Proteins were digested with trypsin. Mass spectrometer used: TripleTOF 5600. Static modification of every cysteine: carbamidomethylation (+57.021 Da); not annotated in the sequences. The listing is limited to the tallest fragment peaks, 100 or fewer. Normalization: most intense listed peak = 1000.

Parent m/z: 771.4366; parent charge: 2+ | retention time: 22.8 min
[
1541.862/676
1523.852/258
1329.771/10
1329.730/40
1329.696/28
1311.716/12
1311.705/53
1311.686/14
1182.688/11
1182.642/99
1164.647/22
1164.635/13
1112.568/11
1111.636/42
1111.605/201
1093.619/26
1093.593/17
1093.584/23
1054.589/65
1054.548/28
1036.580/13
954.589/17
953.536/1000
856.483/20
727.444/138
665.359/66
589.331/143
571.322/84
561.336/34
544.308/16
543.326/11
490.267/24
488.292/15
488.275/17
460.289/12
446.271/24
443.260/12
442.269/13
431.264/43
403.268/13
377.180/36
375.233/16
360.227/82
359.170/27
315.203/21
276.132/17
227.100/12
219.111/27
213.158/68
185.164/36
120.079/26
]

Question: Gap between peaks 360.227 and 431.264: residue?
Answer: Gap: 71.037 | Match: alanine (A) | Residue mass: 71.037

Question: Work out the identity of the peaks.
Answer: 375.233 y_3 +SLR, 446.271 y_4 +A, 727.444 y_7 +PAL, 856.483 y_8 +E, 953.536 y_9 +P, 1054.589 y_10 +T, 1111.605 y_11 +G, 1182.642 y_12 +A, 665.359 y_13 2+ +F, 213.158 b_2 +LV, 360.227 b_3 +F, 431.264 b_4 +A, 589.331 b_6 +GT, 1036.580 y_10-H2O, 1093.593 y_11-H2O, 1164.635 y_12-H2O, 1311.705 y_13-H2O, 571.322 b_6-H2O, 185.164 a_2, 403.268 a_4, 561.336 a_6, 1541.862 precursor, 219.111 FA internal, 227.100 PE internal, 276.132 FAG internal, 377.180 FAGT internal, 120.079 imm. F

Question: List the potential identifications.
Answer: LVFAGTPEPALASLR
Probability: 0.99
Could also be: none found

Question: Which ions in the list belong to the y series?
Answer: y3, y4, y7, y8, y9, y10, y11, y12 and y13.

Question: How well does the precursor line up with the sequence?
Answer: Against the calculated m/z of 771.4379, the error is -1.7 ppm.

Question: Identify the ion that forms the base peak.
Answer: The peak at m/z 953.536 is the ion y_9, which here means the last 9 residues (PEPALASLR), charge 1+.

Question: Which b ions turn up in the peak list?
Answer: b2, b3, b4 and b6.